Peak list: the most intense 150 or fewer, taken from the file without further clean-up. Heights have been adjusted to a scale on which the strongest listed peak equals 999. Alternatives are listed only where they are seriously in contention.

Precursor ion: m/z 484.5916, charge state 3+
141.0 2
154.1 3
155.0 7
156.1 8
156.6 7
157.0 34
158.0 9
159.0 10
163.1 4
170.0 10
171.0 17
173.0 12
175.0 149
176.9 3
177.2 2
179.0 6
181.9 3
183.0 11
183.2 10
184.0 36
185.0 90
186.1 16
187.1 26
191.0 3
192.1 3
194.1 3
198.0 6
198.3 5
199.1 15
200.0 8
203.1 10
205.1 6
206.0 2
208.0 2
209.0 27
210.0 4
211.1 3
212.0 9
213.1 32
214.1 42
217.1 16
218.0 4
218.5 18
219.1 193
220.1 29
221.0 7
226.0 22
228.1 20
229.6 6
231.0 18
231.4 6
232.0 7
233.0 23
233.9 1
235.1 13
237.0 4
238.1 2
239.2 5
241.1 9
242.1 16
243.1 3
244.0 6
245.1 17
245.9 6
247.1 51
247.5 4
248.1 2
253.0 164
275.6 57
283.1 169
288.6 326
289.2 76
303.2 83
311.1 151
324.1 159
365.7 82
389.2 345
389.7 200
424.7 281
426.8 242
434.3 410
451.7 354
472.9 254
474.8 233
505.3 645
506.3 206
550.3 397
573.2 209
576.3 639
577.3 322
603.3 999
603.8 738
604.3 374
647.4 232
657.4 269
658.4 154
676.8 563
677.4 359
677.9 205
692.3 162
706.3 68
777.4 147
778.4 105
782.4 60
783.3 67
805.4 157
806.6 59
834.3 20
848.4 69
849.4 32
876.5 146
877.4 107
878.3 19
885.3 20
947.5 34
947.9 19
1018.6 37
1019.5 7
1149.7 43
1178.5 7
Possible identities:
- VFGRCELAAAMKR - 0.99
PTMs: none
Molecular formula: C62H106N20O16S2
Theoretical neutral mass: 1450.7537 Da
Organism: Gallus gallus
Precursor neutral mass: 1450.753 Da
Order not shown by the fragments: G3-E6
Fragment annotation: 157.0 is y1-18, 175.0 is y1, 219.1 is a2, 247.1 is b2, 288.6 is y5^2, 303.2 is y2, 324.1 is y6^2, 426.8 is b12^3, 434.3 is y3, 451.7 is y12^3, 505.3 is y4, 506.3 is y4 isotope, 576.3 is y5, 577.3 is y5 isotope, 603.3 is y11^2, 647.4 is y6, 676.8 is y12^2, 692.3 is b6, 805.4 is b7, 806.6 is b7 isotope, 876.5 is b8, 947.5 is b9, 1018.6 is b10, 1019.5 is b10 isotope, 1149.7 is b11

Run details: Organism: Acidithiobacillus caldus. Conditions of this sample: material: planktonic cells. The protease used was trypsin. Tandem mass spectra were obtained on LTQ Orbitrap Elite. Expect fragment mass errors of up to 0.5 m/z.